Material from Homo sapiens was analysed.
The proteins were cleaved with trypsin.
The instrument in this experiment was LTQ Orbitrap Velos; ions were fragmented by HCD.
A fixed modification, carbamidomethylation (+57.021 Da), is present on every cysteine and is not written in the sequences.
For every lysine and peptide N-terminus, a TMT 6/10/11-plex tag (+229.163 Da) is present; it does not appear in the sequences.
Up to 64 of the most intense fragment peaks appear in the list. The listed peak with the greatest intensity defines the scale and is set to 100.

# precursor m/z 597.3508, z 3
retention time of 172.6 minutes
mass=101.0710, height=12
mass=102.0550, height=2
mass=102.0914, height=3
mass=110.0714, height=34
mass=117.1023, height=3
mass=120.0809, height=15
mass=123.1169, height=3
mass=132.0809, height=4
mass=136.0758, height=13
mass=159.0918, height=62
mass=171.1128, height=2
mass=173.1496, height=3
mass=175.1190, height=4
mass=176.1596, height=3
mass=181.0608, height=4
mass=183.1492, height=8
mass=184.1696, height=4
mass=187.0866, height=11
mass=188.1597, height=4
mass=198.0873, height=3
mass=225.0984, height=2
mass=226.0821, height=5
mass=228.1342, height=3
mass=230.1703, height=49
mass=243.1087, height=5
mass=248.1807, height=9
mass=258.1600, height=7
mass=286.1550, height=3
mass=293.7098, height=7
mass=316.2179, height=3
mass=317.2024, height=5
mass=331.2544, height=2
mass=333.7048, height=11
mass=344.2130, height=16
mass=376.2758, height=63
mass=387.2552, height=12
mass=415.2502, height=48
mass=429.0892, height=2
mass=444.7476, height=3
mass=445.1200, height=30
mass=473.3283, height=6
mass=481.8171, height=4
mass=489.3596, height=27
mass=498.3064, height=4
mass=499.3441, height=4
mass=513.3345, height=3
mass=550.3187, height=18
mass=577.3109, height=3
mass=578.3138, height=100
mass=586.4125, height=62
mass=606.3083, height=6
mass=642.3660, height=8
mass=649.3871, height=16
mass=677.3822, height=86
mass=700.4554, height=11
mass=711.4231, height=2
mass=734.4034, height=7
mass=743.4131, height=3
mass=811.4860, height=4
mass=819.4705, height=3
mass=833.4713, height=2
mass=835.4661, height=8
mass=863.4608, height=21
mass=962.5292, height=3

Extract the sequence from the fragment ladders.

Precursor m/z = 597.3508, charge = 3+, neutral mass = 1789.031 Da.

y series (read from the C-terminus; start 19.018, water plus a proton):
y1 376.2758: +357.2580 = K(+229.16)
y2 489.3596: +113.0838 = L/I
y3 586.4125: +97.0529 = P
y4 700.4554: +114.0429 = N
Between the last y ion and the whole peptide (MH+): 1089.58 = a stretch that the mass alone does not identify

From a start of one proton (1.007), the b ions read from the N-terminal end:
b1 344.2130: +343.2057 = N with the terminal +229.16
b2 415.2502: +71.0372 = A
b3 578.3138: +163.0636 = Y
b4 677.3822: +99.0684 = V
b5 863.4608: +186.0786 = W
b6 962.5292: +99.0684 = V

b 962.5292 plus y 700.4554 differs from the neutral mass plus two protons by 128.06 = Q

Answer: the peptide is NAYVWVQNPLK, with calculated mass 1789.029 Da. Note that the steps do not separate L from I.

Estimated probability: 99%
Annotation: 101.0710 immonium Q, 136.0758 immonium Y, 159.0918 immonium W, 228.1342 int(VQ), 230.1703 whole tag, 243.1087 int(QN), 258.1600 int(VW-CO), 286.1550 int(VW), 293.7098 y3++, 316.2179 a1, 344.2130 b1, 376.2758 y1, 387.2552 a2, 415.2502 b2, 489.3596 y2, 550.3187 a3, 578.3138 b3, 586.4125 y3, 649.3871 a4, 677.3822 b4, 700.4554 y4, 811.4860 y5-NH3, 835.4661 a5, 863.4608 b5, 962.5292 b6